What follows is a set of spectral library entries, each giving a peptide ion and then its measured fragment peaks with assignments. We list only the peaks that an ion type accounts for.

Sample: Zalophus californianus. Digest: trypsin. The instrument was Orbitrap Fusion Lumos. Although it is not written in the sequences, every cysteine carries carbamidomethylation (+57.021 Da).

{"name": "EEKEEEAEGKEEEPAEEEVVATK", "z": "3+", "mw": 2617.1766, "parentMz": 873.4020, "mzs": [169.097,186.124,241.082,248.159,259.093,319.198,369.178,388.135,418.267,427.182,498.221,516.228,517.334,536.781,556.226,627.268,655.293,756.314,775.419,867.723,904.461,975.505,1031.430,1054.535,1055.517,1072.551,1201.584,1330.645], "intensities": [14,17,23,25,23,30,14,14,27,16,33,18,17,25,31,21,25,14,17,14,21,18,14,14,24,100,17,14], "ion": ["internal PA","internal GK","b2-H2O","y2","b2","y3","b3-H2O","internal EEE","y4","internal EEPA","b4-H2O","b4","y5","y10++","internal PAEEE","b5-H2O","internal PAEEEV","b6-H2O","y7","prec-NH3+++","y8","y9","b9","y10-H2O","y10-NH3","y10","y11","y12"]}
Est. probability: 0.99

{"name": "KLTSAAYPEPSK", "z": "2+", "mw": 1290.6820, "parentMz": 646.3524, "mzs": [129.102,130.086,136.075,147.113,234.145,331.199,557.294,862.429,949.460,961.510,1050.517], "intensities": [100,11,29,27,15,62,37,12,20,24,41], "ion": ["y1-H2O","y1-NH3","Imm-Y","y1","y2","y3","y5","y8","y9","b9","y10"]}
Est. probability: 0.99

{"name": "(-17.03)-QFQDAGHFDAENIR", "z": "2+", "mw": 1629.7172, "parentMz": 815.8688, "mzs": [175.120,195.089,231.114,244.094,259.110,387.169,402.249,501.247,502.196,531.291,565.276,602.329,717.356,739.319,767.315,806.865,807.363,864.425,1001.486,1029.409,1058.517,1129.543,1244.570], "intensities": [29,10,16,12,13,30,18,29,31,10,18,56,53,22,16,10,11,100,30,13,64,21,19], "ion": ["y1","internal GH","a2","internal QD","b2","b3","y3","y8++","b4","y4","y10++","y5","y6","a7","b7","prec-H2O++","prec-NH3++","y7","y8","b9","y9","y10","y11"]}
Est. probability: 0.99

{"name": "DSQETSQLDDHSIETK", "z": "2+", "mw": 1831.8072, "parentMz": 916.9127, "mzs": [147.113,175.071,185.056,203.066,216.098,248.160,258.109,313.114,331.125,359.193,377.202,455.151,460.168,543.204,544.190,561.215,577.321,630.239,648.244,714.379,829.400,944.430,1057.516,1168.550,1185.568,1272.600,1355.627,1373.654,1502.714], "intensities": [30,35,28,35,35,78,49,45,26,43,37,28,63,21,18,20,57,19,19,95,51,69,87,29,41,100,18,75,35], "ion": ["y1","a2","b2-H2O","b2","internal SQ","y2","internal QE","b3-H2O","b3","y3-H2O","y3","internal DDHS","b4","b5-H2O","b5-NH3","b5","y5","b6-H2O","b6","y6","y7","y8","y9","y10-NH3","y10","y11","y12-H2O","y12","y13"]}
Est. probability: 0.99

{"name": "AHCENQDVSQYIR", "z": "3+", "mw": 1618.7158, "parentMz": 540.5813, "mzs": [136.076,175.120,187.109,209.104,216.099,288.205,306.616,369.136,370.645,379.164,404.126,419.646,428.159,434.241,451.269,498.179,562.302,579.328,612.223,649.337,666.360,740.281,765.429,838.283,855.308,880.454], "intensities": [8,14,5,17,8,6,8,9,4,4,4,6,5,4,22,11,7,20,14,6,100,6,26,11,32,19], "ion": ["Imm-Y","y1","internal VS","b2","internal SQ","y2","b5++","b3","b6++","internal SQY","internal CEN","b7-NH3++","b7++","y3-NH3","y3","b4","y4-NH3","y4","b5","y5-NH3","y5","b6","y6","b7-NH3","b7","y7"]}
Est. probability: 0.99